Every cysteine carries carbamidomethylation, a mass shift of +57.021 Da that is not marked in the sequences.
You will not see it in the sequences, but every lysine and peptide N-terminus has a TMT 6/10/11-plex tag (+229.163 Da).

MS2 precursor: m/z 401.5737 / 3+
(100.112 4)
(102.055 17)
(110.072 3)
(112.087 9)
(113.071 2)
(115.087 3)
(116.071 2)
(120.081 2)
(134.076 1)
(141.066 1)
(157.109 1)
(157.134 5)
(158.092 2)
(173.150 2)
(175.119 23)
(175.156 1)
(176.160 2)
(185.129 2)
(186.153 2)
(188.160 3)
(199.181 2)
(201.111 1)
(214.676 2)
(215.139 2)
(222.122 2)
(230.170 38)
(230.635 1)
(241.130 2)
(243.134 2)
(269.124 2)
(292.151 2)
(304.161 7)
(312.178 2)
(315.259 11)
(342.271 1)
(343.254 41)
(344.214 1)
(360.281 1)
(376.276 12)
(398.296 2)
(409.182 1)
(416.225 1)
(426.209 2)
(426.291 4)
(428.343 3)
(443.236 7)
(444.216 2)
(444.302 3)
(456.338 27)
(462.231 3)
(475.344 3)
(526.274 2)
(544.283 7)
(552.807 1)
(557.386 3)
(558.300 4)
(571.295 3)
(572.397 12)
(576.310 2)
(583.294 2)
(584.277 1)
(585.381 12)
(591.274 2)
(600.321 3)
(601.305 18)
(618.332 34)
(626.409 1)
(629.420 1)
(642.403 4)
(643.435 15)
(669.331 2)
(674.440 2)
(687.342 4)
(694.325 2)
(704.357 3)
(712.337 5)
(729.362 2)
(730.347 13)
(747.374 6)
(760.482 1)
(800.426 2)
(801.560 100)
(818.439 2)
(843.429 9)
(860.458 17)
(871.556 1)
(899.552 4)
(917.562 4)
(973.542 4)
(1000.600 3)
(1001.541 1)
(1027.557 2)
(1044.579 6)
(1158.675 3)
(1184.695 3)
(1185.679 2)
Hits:
  IIEGTRER (99%)
Mods: only the fixed ones
Molecular formula: C48[13C]4H92N15[15N]O16
Calculated mass: 1201.6982 Da
Mass error: +0.9 ppm
Explained intensity: 54%
Bond coverage: 7 of 7
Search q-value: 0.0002
Protein match: Large ribosomal subunit protein bL19 (rplS, P66082)
Residues: 34-41
Organism: Staphylococcus aureus
Order taken from the database: none
What each peak is: 175.119 (y1), 304.161 (y2), 230.635 (y3^2), 618.332 (y5), 747.374 (y6), 860.458 (y7), 343.254 (b1), 456.338 (b2), 585.381 (b3), 642.403 (b4), 899.552 (b6), 157.109 (y1-H2O), 158.092 (y1-NH3), 443.236 (y3-NH3), 222.122 (y3-NH3^2), 544.283 (y4-NH3), 600.321 (y5-H2O), 601.305 (y5-NH3), 729.362 (y6-H2O), 730.347 (y6-NH3), 843.429 (y7-NH3), 315.259 (a1), 428.343 (a2), 557.386 (a3), 871.556 (a6), 215.139 (internal IE-CO), 243.134 (internal IE), 102.055 (immonium E), 112.087 (immonium R-NH3), 230.170 (tag ion)

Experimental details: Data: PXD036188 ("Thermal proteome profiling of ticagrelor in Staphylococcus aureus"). The biological material was derived from Staphylococcus aureus. Digestion was done with trypsin. Analysis was carried out on Q Exactive.